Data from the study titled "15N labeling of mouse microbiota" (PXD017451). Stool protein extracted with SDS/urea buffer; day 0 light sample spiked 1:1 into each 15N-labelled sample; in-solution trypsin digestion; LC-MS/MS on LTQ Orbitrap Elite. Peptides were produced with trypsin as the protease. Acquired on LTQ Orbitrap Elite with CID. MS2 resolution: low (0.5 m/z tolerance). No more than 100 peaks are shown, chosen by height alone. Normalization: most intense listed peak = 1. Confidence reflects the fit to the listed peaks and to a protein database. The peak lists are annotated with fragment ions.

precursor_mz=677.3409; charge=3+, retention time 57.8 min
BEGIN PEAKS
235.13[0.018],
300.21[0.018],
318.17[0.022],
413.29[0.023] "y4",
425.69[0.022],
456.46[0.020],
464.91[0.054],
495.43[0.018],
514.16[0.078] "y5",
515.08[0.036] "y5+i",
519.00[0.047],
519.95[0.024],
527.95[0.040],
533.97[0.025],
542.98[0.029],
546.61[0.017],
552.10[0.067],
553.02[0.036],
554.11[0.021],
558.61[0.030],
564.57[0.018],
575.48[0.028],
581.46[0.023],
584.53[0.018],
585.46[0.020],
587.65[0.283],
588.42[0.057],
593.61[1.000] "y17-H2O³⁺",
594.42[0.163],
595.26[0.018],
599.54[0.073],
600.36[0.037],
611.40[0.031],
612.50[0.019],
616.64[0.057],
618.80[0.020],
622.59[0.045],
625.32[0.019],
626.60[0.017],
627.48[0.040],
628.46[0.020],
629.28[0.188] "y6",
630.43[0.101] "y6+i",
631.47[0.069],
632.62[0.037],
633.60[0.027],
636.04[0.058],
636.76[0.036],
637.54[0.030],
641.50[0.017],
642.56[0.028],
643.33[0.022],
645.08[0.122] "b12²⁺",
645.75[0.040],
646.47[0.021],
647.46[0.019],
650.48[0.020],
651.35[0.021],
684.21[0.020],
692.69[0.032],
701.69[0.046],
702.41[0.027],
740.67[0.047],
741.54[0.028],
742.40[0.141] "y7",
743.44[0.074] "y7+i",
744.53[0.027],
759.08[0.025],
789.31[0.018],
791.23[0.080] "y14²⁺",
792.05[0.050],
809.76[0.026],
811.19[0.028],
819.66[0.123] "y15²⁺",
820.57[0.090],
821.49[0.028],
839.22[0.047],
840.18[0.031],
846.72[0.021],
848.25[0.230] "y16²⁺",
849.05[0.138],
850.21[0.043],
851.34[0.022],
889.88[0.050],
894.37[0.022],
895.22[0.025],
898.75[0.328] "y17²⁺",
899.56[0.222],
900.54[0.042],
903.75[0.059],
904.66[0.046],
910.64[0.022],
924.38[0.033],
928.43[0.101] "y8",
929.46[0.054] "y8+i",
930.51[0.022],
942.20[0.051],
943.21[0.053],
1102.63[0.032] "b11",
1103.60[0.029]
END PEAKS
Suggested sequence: FSTGGTNRPAIWIDTGIHS - 99%
PTMs: none; Intensity explained: 44%; Backbone bonds with an ion: 9 of 18; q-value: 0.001; Cleavage: one end was not made by the enzyme; Residues whose order the peaks leave open: F1-S2, T6-I11, G16-S19